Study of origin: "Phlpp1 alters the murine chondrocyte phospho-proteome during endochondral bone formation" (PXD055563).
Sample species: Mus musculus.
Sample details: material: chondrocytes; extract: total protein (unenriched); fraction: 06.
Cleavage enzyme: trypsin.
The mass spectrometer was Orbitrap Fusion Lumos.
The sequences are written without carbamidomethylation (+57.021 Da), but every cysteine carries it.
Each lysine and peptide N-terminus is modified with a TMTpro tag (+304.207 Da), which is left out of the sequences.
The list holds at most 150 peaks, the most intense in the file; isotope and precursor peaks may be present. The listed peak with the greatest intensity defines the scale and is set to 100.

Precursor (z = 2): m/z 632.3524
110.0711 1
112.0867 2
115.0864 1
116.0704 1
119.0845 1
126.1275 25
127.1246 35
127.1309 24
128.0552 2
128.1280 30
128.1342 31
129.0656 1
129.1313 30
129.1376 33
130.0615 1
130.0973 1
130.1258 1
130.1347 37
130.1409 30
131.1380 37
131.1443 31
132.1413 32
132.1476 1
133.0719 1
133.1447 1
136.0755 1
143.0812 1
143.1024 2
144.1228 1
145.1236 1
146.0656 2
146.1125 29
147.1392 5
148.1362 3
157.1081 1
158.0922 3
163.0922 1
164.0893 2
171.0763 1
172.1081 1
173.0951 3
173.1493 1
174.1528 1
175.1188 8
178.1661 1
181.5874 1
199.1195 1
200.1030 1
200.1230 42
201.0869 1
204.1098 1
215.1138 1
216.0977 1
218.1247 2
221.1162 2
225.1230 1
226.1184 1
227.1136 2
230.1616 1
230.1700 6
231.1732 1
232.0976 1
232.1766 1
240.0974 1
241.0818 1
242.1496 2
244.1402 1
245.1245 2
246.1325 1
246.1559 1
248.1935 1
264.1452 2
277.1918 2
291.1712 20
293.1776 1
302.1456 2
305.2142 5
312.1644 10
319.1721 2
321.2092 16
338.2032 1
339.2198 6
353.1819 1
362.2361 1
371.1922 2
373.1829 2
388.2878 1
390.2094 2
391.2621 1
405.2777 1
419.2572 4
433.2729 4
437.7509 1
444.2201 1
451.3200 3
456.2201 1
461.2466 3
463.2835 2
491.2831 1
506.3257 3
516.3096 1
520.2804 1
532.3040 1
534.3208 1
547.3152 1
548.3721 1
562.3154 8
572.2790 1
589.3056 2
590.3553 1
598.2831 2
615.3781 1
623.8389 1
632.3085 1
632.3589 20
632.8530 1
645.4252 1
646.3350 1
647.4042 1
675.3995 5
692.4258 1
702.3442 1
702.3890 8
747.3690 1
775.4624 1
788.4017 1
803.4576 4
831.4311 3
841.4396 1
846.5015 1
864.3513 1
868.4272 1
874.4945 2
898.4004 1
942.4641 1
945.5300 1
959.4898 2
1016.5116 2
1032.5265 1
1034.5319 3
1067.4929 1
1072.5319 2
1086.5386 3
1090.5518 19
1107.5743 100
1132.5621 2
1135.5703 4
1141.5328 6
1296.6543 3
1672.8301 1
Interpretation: QELQAAGSR (99%)
PTMs: only the fixed ones
Formula: C46[13C]7H91N15[15N]2O18
Matched intensity: 54%
Cleavages seen: 7 of 8
Observed mass: 1262.690 Da
Fragment annotation: y1 175.1188; y3 319.1721; y4 390.2094; y5 461.2466; y6 589.3056; y7 702.3890; y8 831.4311; b1 433.2729; b2 562.3154; b3 675.3995; b4 803.4576; b5 874.4945; b6 945.5300; y1-H2O 157.1081; y1-NH3 158.0922; y2-H2O 244.1402; y2-NH3 245.1245; y3-NH3 302.1456; y4-NH3 373.1829; y5-NH3 444.2201; y6-NH3 572.2790; a1 405.2777; a2 534.3208; a3 647.4042; a4 775.4624; a5 846.5015; p-NH3 2+ 623.8389; immonium R-NH3 112.0867; tag ion 305.2142; tag reporter 126.1275; tag reporter 127.1246; tag reporter 127.1309; tag reporter 128.1280; tag reporter 128.1342; tag reporter 129.1313; tag reporter 129.1376; tag reporter 130.1347; tag reporter 130.1409; tag reporter 131.1380; tag reporter 131.1443; tag reporter 132.1413; tag reporter 132.1476; tag reporter 133.1447